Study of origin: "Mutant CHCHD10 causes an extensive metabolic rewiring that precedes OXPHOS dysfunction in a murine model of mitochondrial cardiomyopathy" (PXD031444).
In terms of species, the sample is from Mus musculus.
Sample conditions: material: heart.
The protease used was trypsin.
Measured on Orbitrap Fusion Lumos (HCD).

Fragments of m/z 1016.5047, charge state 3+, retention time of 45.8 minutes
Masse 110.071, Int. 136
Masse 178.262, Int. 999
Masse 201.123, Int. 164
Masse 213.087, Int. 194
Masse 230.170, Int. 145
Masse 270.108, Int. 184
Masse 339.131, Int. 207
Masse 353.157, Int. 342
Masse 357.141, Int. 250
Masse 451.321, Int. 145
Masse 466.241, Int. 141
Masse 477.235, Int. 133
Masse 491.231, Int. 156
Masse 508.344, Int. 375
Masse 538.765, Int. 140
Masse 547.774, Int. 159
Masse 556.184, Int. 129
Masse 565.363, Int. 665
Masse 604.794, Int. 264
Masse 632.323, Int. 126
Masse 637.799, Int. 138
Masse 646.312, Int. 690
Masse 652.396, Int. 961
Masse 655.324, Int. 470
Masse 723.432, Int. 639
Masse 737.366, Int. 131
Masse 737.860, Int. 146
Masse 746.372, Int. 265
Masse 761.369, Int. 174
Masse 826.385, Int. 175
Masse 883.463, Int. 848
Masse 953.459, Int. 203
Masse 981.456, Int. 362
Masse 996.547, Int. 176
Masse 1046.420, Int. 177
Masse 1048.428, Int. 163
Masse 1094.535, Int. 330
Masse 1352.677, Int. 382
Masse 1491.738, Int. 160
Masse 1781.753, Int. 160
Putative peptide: TNHIGHTGYLNTVTVSPDGSLC(cam)ASGGK(tmtpro) (90%)
Calculated monoisotopic mass: 3046.5103 Da; Share of listed intensity explained: 76%; Cleavages seen: 15 of 26; Protein match: Small ribosomal subunit protein RACK1 (Rack1, P68040); Location: 186-212; Measured neutral mass: 3046.492 Da; Order not shown by the fragments: T1-H3, G5-T7, G8-Y9, V13-S16, P17-S20
Annotation: 451.321 (y1 +K(tmtpro)) | 508.344 (y2 +G) | 565.363 (y3 +G) | 652.396 (y4 +S) | 723.432 (y5 +A) | 883.463 (y6 +C(cam)) | 996.547 (y7 +L) | 1352.677 (y11) | 353.157 (b3 +TNH) | 466.241 (b4 +I) | 761.369 (b7 +GHT) | 981.456 (b9 +GY) | 491.231 (b9^2) | 1094.535 (b10 +L) | 547.774 (b10^2) | 604.794 (b11^2 +N) | 655.324 (b12^2 +T) | 538.765 (b10-18^2) | 646.312 (b12-18^2) | 1491.738 (b14-18) | 746.372 (b14-18^2) | 953.459 (a9) | 201.123 (int(TV)) | 213.087 (int(PD)) | 270.108 (int(PDG)) | 357.141 (int(SPDG)) | 110.071 (immonium H)